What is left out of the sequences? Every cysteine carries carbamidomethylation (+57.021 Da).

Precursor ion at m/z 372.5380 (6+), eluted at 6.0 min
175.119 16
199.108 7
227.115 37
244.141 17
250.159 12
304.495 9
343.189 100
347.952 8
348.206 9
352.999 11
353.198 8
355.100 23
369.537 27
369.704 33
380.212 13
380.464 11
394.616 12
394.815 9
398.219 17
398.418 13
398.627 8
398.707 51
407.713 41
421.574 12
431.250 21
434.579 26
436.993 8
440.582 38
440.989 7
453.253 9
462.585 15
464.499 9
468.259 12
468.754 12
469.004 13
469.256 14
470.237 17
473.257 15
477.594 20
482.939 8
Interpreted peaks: y1 175.12 | b2-17 227.12 | b2 244.14 | y4^2 250.16 | y8^3 304.50 | y6^2 343.19 | precursor-18^6 369.54 | precursor-17^6 369.70 | y7-18^2 398.71 | y7^2 407.71 | b11^3 421.57 | b12^3 440.58 | b4 470.24 | y13^3 482.94
Leading candidate: SRPETGRPRPKGPEGERPAR (fairly high)
Monoisotopic mass: 2229.1839 Da | Matched intensity: 56% | Bonds covered: 9 of 19 | Order not shown by the fragments: S1-R2, P3-E4, T5-R7, P8-K11, G15-E16, R17-A19

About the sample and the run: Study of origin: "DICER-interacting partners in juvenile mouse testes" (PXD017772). Organism: Mus musculus. The study asks which proteins interact with the endonuclease DICER in male germ cells, as part of work on DICER's role in processing pericentric major satellite repeat transcripts during spermatogenesis. DICER was immunoprecipitated from juvenile mouse testis lysate in two replicates and compared with a rabbit IgG control immunoprecipitation. Sample details: material: testis lysate; time: 17-18 days postpartum; treatment: anti-DICER immunoprecipitation; extract: immunoprecipitate, on-bead trypsin digest. The sample was digested using trypsin. Fragmentation by HCD; spectra measured on Q Exactive HF-X.